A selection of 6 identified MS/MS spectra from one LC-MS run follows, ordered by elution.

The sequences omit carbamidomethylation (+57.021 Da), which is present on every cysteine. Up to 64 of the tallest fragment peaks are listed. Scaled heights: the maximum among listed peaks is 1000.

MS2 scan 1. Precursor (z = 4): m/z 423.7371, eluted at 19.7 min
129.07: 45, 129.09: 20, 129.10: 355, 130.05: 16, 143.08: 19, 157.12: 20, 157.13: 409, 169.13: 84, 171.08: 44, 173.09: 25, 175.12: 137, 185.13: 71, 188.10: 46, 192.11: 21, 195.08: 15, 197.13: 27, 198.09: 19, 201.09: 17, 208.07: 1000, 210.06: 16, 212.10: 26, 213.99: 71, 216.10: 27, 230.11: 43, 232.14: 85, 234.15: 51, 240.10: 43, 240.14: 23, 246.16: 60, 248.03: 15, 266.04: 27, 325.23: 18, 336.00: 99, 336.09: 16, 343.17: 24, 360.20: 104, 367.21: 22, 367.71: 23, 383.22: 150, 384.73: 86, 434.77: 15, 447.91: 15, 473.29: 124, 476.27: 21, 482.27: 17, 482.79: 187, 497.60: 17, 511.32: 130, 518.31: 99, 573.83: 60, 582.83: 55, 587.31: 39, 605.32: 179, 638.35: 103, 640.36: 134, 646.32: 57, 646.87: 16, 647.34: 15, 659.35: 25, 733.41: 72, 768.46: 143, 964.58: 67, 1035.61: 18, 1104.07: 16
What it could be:
1. AINTQEAPVKEKHAR (confidence 99%)
Theoretical neutral mass: 1690.9115 Da | Organism: Homo sapiens
Ion assignments: 175.12 y1 +R; 246.16 y2 +A; 383.22 y3 +H; 192.11 y3++; 511.32 y4 +K; 640.36 y5 +E; 768.46 y6 +K; 384.73 y6++; 964.58 y8 +PV; 482.79 y8++; 1035.61 y9 +A; 518.31 y9++; 582.83 y10++ +E; 646.87 y11++ +Q; 185.13 b2 +AI; 573.83 y10-H2O++; 638.35 y11-NH3++; 157.13 a2; 325.23 internal PVK

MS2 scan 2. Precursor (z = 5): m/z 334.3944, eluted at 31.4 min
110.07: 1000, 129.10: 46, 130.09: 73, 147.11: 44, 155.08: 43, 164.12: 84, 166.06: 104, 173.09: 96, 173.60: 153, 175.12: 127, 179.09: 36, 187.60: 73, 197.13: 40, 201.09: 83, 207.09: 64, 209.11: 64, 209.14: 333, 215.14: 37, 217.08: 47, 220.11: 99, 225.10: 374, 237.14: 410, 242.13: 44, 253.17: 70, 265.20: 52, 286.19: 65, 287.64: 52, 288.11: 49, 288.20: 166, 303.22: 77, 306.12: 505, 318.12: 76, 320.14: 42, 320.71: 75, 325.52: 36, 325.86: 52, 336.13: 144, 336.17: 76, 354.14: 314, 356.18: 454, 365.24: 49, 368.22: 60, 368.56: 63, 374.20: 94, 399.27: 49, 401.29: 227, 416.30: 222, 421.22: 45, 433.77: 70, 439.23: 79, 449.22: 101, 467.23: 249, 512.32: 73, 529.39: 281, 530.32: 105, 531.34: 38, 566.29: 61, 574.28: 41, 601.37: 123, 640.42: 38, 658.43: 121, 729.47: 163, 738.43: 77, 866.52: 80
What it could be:
1. HSELVHVHAELLRK (confidence 99%)
Theoretical neutral mass: 1666.9267 Da | Organism: Homo sapiens
Ion assignments: 147.11 y1 +K; 303.22 y2 +R; 416.30 y3 +L; 529.39 y4 +L; 265.20 y4++; 658.43 y5 +E; 729.47 y6 +A; 365.24 y6++; 866.52 y7 +H; 433.77 y7++; 368.22 y9+++ +HV; 601.37 y10++ +V; 225.10 b2 +HS; 354.14 b3 +E; 467.23 b4 +L; 566.29 b5 +V; 129.10 y1-H2O; 130.09 y1-NH3; 286.19 y2-NH3; 399.27 y3-NH3; 640.42 y5-H2O; 320.71 y5-H2O++; 207.09 b2-H2O; 336.13 b3-H2O; 449.22 b4-H2O; 439.23 a4; 173.09 internal AE-CO; 201.09 internal AE; 209.11 internal HA; 209.14 internal VH-CO; 217.08 internal SE; 237.14 internal VH; 374.20 internal HVH; 110.07 Imm-H; 368.56 y9+++ isotope

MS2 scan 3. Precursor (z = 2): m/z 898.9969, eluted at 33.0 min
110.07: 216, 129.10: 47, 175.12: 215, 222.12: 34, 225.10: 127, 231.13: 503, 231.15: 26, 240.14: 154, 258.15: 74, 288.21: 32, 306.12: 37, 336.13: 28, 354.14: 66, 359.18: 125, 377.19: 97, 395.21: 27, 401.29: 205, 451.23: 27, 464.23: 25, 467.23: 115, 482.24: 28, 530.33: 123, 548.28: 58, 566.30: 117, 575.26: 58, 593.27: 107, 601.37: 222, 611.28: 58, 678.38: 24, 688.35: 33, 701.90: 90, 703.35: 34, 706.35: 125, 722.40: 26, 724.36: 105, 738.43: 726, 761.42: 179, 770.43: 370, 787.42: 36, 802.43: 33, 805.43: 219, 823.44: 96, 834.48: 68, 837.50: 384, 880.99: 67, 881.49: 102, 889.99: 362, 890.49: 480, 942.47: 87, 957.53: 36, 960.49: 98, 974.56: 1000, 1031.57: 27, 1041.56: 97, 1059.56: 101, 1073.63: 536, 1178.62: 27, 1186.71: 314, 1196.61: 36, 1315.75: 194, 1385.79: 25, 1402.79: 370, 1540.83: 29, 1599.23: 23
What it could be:
1. EKHSELVHVHAELLR (confidence 99%)
Theoretical neutral mass: 1795.9693 Da | Organism: Homo sapiens
Ion assignments: 175.12 y1 +R; 288.21 y2 +L; 401.29 y3 +L; 530.33 y4 +E; 601.37 y5 +A; 738.43 y6 +H; 837.50 y7 +V; 974.56 y8 +H; 1073.63 y9 +V; 1186.71 y10 +L; 1315.75 y11 +E; 1402.79 y12 +S; 701.90 y12++; 770.43 y13++ +H; 834.48 y14++ +K; 258.15 b2 +EK; 395.21 b3 +H; 482.24 b4 +S; 611.28 b5 +E; 724.36 b6 +L; 823.44 b7 +V; 960.49 b8 +H; 1059.56 b9 +V; 957.53 y8-NH3; 761.42 y13-H2O++; 240.14 b2-H2O; 377.19 b3-H2O; 464.23 b4-H2O; 593.27 b5-H2O; 706.35 b6-H2O; 805.43 b7-H2O; 1041.56 b9-H2O; 1178.62 b10-H2O; 1031.57 a9; 889.99 precursor-H2O++; 890.49 precursor-NH3++; 225.10 internal HS; 336.13 internal HSE-H2O; 354.14 internal HSE; 451.23 internal HAEL; 467.23 internal HSEL; 110.07 Imm-H

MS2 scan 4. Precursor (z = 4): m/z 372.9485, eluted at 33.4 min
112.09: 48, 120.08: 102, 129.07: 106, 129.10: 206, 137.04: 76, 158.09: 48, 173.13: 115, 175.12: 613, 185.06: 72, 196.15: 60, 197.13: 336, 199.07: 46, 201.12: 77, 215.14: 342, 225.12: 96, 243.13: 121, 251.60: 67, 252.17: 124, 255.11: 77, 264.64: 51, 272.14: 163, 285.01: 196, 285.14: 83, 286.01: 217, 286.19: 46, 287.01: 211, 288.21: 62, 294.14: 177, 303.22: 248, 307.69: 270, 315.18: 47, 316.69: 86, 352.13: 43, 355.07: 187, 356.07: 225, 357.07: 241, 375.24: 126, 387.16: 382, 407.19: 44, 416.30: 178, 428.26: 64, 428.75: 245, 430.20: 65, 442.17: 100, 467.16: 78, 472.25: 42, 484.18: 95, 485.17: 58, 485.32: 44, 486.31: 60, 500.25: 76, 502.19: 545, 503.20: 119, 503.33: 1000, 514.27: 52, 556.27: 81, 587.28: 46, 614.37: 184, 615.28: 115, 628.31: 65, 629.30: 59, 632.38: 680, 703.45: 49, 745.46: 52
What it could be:
1. DDRDLQ(+0.98)IESLKR (confidence 95%)
Theoretical neutral mass: 1487.7580 Da | Organism: Homo sapiens
Ion assignments: 175.12 y1 +R; 303.22 y2 +K; 416.30 y3 +L; 503.33 y4 +S; 252.17 y4++; 632.38 y5 +E; 316.69 y5++; 745.46 y6 +I; 387.16 b3 +DDR; 502.19 b4 +D; 251.60 b4++; 615.28 b5 +L; 158.09 y1-NH3; 286.19 y2-NH3; 485.32 y4-H2O; 486.31 y4-NH3; 614.37 y5-H2O; 307.69 y5-H2O++; 428.75 y7-H2O++; 484.18 b4-H2O; 587.28 a5; 173.13 internal SL-CO; 201.12 internal SL; 215.14 internal LQ(+0.98)-CO; 243.13 internal LQ(+0.98); 272.14 internal DR; 500.25 internal DRDL; 514.27 internal RDLQ(+0.98); 112.09 Imm-R-NH3

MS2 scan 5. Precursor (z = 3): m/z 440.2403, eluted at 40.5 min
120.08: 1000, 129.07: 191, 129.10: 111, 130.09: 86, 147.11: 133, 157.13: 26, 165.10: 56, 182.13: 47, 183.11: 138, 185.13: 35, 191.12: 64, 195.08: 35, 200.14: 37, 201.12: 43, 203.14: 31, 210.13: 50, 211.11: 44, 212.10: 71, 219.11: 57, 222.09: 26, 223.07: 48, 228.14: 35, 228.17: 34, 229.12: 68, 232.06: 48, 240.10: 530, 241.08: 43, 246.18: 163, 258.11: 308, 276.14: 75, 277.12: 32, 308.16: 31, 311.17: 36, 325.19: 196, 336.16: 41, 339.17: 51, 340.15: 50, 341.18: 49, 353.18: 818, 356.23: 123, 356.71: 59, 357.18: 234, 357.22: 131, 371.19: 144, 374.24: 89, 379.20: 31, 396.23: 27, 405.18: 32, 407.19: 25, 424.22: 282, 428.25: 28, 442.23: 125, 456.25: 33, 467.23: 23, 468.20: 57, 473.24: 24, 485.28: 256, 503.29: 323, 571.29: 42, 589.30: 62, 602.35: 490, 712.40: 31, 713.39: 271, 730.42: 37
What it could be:
1. EQLAFQVEQVK (confidence 99%)
Theoretical neutral mass: 1317.6929 Da | Organism: Homo sapiens
Ion assignments: 147.11 y1 +K; 246.18 y2 +V; 374.24 y3 +Q; 503.29 y4 +E; 602.35 y5 +V; 730.42 y6 +Q; 258.11 b2 +EQ; 371.19 b3 +L; 442.23 b4 +A; 589.30 b5 +F; 129.10 y1-H2O; 130.09 y1-NH3; 228.17 y2-H2O; 356.23 y3-H2O; 357.22 y3-NH3; 485.28 y4-H2O; 712.40 y6-H2O; 713.39 y6-NH3; 356.71 y6-H2O++; 240.10 b2-H2O; 241.08 b2-NH3; 353.18 b3-H2O; 424.22 b4-H2O; 571.29 b5-H2O; 157.13 internal LA-CO; 185.13 internal LA; 191.12 internal AF-CO; 200.14 internal QV-CO; 201.12 internal VE-CO; 211.11 internal VE-H2O; 219.11 internal AF; 228.14 internal QV; 229.12 internal VE; 276.14 internal FQ; 339.17 internal QVE-H2O; 357.18 internal QVE; 456.25 internal VEQV; 120.08 Imm-F

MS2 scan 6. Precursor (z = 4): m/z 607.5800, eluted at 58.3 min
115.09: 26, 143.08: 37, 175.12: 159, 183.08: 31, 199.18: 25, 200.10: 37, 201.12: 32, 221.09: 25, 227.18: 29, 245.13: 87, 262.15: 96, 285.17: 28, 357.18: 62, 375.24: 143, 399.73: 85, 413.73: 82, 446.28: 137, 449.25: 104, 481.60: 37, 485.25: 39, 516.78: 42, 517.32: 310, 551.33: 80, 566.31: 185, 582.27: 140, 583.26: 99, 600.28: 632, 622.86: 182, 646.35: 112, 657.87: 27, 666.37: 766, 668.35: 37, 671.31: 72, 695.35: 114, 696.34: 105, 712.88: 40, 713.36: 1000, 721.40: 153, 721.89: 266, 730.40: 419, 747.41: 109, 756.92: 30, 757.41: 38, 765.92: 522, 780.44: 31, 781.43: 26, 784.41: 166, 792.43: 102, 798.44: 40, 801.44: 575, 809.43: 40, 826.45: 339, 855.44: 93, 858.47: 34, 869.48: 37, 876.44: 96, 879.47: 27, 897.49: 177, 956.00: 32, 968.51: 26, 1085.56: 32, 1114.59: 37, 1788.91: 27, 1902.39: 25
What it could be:
1. QREADLLAAQSLVRETEAALSR (confidence 99%)
Theoretical neutral mass: 2426.2877 Da | Organism: Homo sapiens
Ion assignments: 175.12 y1 +R; 262.15 y2 +S; 375.24 y3 +L; 446.28 y4 +A; 517.32 y5 +A; 646.35 y6 +E; 747.41 y7 +T; 876.44 y8 +E; 516.78 y9++ +R; 566.31 y10++ +V; 622.86 y11++ +L; 666.37 y12++ +S; 730.40 y13++ +Q; 765.92 y14++ +A; 801.44 y15++ +A; 285.17 b2 +QR; 485.25 b4 +EA; 600.28 b5 +D; 713.36 b6 +L; 357.18 b6++; 826.45 b7 +L; 413.73 b7++; 897.49 b8 +A; 449.25 b8++; 968.51 b9 +A; 956.00 b17++; 245.13 y2-NH3; 1114.59 y10-NH3; 657.87 y12-NH3++; 721.40 y13-H2O++; 721.89 y13-NH3++; 756.92 y14-H2O++; 757.41 y14-NH3++; 792.43 y15-H2O++; 582.27 b5-H2O; 583.26 b5-NH3; 695.35 b6-H2O; 696.34 b6-NH3; 809.43 b7-NH3; 879.47 b8-H2O; 115.09 internal AA-CO; 143.08 internal AA; 199.18 internal LL-CO; 200.10 internal AQ; 201.12 internal SL; 227.18 internal LL

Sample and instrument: The sample analysed here came from Homo sapiens. Digestion was done with trypsin. Dissociation method: HCD.